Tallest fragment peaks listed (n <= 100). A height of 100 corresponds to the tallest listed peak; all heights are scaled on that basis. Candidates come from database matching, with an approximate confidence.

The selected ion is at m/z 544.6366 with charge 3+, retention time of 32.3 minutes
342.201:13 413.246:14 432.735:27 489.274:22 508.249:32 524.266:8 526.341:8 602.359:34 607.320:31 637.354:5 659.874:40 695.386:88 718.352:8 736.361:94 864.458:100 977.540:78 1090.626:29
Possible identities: {"EIADILLKEVFE(+57.02)R": 0.70}
Precursor neutral mass: 1630.888 Da
Peak assignments: 508.249 [y3], 607.320 [y4], 736.361 [y5], 864.458 [y6], 432.735 [y6 2+], 977.540 [y7], 489.274 [y7 2+], 1090.626 [y8], 602.359 [y9 2+], 659.874 [y10 2+], 695.386 [y11 2+], 718.352 [y5-H2O], 524.266 [b5-H2O], 637.354 [b6-H2O], 342.201 [internal DIL]

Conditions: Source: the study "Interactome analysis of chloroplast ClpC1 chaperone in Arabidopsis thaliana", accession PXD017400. Derived from Arabidopsis thaliana. Sample details: material: rosette leaf, StrepTactin affinity eluate. The proteins had been digested by trypsin. Spectrometer: Q Exactive.